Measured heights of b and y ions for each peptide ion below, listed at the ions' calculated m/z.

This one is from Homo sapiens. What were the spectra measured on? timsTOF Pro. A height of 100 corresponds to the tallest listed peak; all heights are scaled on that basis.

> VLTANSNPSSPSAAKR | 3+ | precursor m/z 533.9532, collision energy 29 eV
```text
303.214:26% = y2,
314.207:11% = b3,
315.190:28% = y6^2,
374.251:41% = y3,
445.288:43% = y4,
450.749:49% = y9^2,
499.287:42% = b5,
507.770:27% = y10^2,
532.320:56% = y5,
551.286:29% = y11^2,
586.320:17% = b6,
608.307:20% = y12^2,
629.373:100% = y6,
643.826:30% = y13^2,
694.350:36% = y14^2,
700.362:7% = b7,
716.405:20% = y7,
750.892:32% = y15^2,
803.437:21% = y8,
900.490:39% = y9,
1014.533:27% = y10,
1101.565:21% = y11,
1215.608:14% = y12,
1286.645:28% = y13
```

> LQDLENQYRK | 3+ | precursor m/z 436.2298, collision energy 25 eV
```text
303.214:37% = y2,
357.177:35% = b3,
419.214:23% = y6^2,
466.277:50% = y3,
533.270:42% = y8^2,
594.336:41% = y4,
597.299:35% = y9^2,
708.379:100% = y5,
713.346:35% = b6,
837.421:37% = y6,
950.505:10% = y7
```

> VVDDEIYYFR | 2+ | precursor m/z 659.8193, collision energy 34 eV
```text
314.171:4% = b3,
429.198:50% = b4,
485.251:83% = y3,
558.241:29% = b5,
648.314:85% = y4,
671.325:21% = b6,
761.398:100% = y5,
890.441:36% = y6,
1005.468:22% = y7,
1120.495:32% = y8,
1219.563:46% = y9
```

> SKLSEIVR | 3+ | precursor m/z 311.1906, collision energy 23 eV
```text
216.134:65% = b2,
274.187:100% = y2,
329.218:47% = b3,
387.271:79% = y3,
416.250:73% = b4,
516.314:53% = y4,
716.430:44% = y6
```

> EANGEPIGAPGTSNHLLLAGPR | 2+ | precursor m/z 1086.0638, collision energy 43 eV
```text
329.193:100% = y3,
400.230:7% = y4,
513.314:43% = y5,
626.398:22% = y6,
711.331:35% = b7,
739.482:34% = y7,
768.352:21% = b8,
839.389:23% = b9,
936.442:22% = b10,
1077.616:24% = y10,
1094.511:22% = b12,
1332.738:27% = y13
```

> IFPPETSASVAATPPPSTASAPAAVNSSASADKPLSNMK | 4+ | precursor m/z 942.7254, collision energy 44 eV
```text
479.228:62% = y4,
502.266:35% = y9^2,
581.300:69% = y11^2,
584.308:50% = b5,
592.312:62% = y5,
624.816:100% = y12^2,
689.365:72% = y6,
725.354:61% = y14^2,
772.388:30% = b7,
810.406:52% = y16^2,
817.460:55% = y7,
843.425:49% = b8,
929.970:56% = y19^2,
930.457:40% = b9,
932.487:35% = y8,
973.486:93% = y20^2,
1003.524:29% = y9,
1029.525:95% = b10,
1151.571:56% = y24^2,
1161.593:9% = y11,
1171.599:53% = b12,
1200.097:24% = y25^2,
1248.624:89% = y26^2,
1248.625:63% = y12,
1299.147:46% = y27^2,
1335.657:28% = y13,
1449.700:72% = y14
```

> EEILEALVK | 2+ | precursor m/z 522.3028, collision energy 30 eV
```text
259.092:54% = b2,
372.177:56% = b3,
430.302:100% = y4,
485.261:19% = b4,
614.303:85% = b5,
672.429:68% = y6,
785.513:42% = y7,
897.493:50% = b8,
914.556:35% = y8
```

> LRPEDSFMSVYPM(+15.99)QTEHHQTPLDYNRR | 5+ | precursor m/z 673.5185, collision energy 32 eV
```text
304.667:50% = y4^2,
488.731:6% = b8^2,
532.247:82% = b9^2,
581.802:50% = y9^2,
611.315:59% = b5,
650.331:52% = y10^2,
663.313:6% = b11^2,
698.347:94% = b6,
718.861:59% = y11^2,
783.382:43% = y12^2,
833.906:68% = y13^2,
845.415:100% = b7,
897.935:69% = y14^2,
971.453:7% = y15^2,
1019.979:41% = y16^2,
1034.538:39% = y8,
1162.556:45% = b10
```